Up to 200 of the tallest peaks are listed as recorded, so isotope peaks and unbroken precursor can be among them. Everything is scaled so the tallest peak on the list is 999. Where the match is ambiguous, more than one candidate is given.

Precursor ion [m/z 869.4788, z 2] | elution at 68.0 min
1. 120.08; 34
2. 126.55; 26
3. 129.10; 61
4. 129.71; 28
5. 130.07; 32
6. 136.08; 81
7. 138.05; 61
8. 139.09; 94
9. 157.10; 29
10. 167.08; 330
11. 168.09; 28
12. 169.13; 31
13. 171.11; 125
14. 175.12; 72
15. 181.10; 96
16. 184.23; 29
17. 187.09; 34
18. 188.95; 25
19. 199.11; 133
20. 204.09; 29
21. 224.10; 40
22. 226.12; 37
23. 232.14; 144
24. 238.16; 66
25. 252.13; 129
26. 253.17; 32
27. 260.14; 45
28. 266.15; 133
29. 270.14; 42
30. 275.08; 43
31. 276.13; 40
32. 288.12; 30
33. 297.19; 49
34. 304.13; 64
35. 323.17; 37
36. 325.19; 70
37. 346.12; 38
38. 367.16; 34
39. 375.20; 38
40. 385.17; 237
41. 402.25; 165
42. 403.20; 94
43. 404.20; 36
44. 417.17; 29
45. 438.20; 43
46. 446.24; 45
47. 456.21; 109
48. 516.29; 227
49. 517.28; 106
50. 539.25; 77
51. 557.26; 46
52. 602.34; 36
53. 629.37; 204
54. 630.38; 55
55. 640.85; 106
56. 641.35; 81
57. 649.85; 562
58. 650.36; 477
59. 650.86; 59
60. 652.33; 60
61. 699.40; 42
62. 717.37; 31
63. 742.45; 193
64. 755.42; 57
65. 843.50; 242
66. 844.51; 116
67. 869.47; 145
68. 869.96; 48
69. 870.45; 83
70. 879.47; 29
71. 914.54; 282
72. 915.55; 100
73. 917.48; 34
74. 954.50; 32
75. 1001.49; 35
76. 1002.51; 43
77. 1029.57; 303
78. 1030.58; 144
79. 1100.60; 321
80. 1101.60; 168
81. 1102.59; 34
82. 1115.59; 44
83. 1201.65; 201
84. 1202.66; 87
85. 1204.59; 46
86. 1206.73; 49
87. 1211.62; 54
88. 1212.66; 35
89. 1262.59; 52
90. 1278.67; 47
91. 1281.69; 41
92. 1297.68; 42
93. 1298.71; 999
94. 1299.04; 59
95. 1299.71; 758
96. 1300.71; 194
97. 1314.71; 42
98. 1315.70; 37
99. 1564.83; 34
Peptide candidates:
1. VGSPVPTADATLINGLGR 0.99
Modified residues: none; Explained intensity: 74%; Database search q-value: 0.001; Source protein: laccase (lcc1, A0A1X9J0N4); Observed mass: 1736.943 Da
Peak annotations: 175.12 -> y1 +R, 232.14 -> y2 +G, 402.25 -> y4 +GL, 516.29 -> y5 +N, 629.37 -> y6 +I, 742.45 -> y7 +L, 843.50 -> y8 +T, 914.54 -> y9 +A, 1029.57 -> y10 +D, 1100.60 -> y11 +A, 1201.65 -> y12 +T, 1298.71 -> y13 +P, 649.85 -> y13++, 699.40 -> y14++ +V, 157.10 -> b2 +VG, 1281.69 -> y13-NH3, 640.85 -> y13-H2O++, 1564.83 -> y16-NH3, 139.09 -> b2-H2O, 226.12 -> b3-H2O, 323.17 -> b4-H2O, 129.10 -> a2, 869.47 -> p++, 171.11 -> internal-GL, 181.10 -> internal-PT-H2O, 199.11 -> internal-PT, 252.13 -> internal-PTA-H2O, 270.14 -> internal-PTA, 288.12 -> internal-TAD, 385.17 -> internal-PTAD, 456.21 -> internal-PTADA, 557.26 -> internal-PTADAT, 630.38 -> y6 isotope, 641.35 -> y13-H2O++ isotope, 650.36 -> y13++ isotope, 650.86 -> y13++ 2nd isotope, 844.51 -> y8 isotope, 869.96 -> p++ isotope, 870.45 -> p++ 2nd isotope, 915.55 -> y9 isotope, 1030.58 -> y10 isotope, 1101.60 -> y11 isotope, 1202.66 -> y12 isotope, 1299.71 -> y13 isotope, 1300.71 -> y13 2nd isotope

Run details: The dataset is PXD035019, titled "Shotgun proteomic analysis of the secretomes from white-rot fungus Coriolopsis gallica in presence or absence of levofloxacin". The sample material stems from Coriolopsis gallica. The study tests whether the white-rot fungus Coriolopsis gallica degrades the fluoroquinolone antibiotic levofloxacin and which secreted enzymes may be involved. Secretomes of liquid cultures grown with or without levofloxacin (biological triplicates) were compared by shotgun proteomics. Experimental condition: strain: CLBE55 (BRFM 3473); material: culture supernatant (secretome); medium: M7 medium with 300 µM CuSO4. Proteolysis: trypsin. Instrument used: Q Exactive HF.